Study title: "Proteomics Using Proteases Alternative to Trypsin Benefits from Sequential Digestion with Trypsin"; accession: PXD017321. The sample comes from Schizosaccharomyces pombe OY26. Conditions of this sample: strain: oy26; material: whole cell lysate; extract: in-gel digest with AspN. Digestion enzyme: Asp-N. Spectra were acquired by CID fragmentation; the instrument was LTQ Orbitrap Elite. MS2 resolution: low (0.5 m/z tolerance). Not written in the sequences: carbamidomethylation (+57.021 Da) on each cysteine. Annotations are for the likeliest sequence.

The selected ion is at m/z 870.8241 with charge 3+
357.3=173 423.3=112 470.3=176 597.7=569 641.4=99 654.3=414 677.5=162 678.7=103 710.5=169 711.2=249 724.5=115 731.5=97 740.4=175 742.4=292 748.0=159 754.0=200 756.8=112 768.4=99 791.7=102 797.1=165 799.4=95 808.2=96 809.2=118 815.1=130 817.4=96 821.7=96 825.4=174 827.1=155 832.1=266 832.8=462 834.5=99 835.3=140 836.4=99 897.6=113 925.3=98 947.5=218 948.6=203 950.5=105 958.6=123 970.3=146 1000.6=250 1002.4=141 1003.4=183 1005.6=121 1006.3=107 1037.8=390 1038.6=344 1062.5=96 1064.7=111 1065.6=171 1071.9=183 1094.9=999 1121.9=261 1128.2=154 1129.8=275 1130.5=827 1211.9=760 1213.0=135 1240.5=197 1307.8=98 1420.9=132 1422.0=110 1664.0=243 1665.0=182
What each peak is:
1094.9  b22++
1130.5  b23++
1211.9  b24++
597.7  b12++
832.8  b16++
654.3  b13++
1037.8  b21++
711.2  b14++
1664.0  b16
947.5  y10
1240.5  b25++
1665.0  b16 13C
470.3  b5
357.3  b4
1002.4  b20++
1420.9  b14
423.3  y4
1422.0  b14 13C
950.5  y18++
768.4  b15++
1307.8  b13
925.3  b10
731.5  y8-H2O
Likeliest peptide: DAGLIAGLN(+0.98)VLRIINEPTAAAIAYGL
Probability: 80%
Precursor neutral mass: 2609.450 Da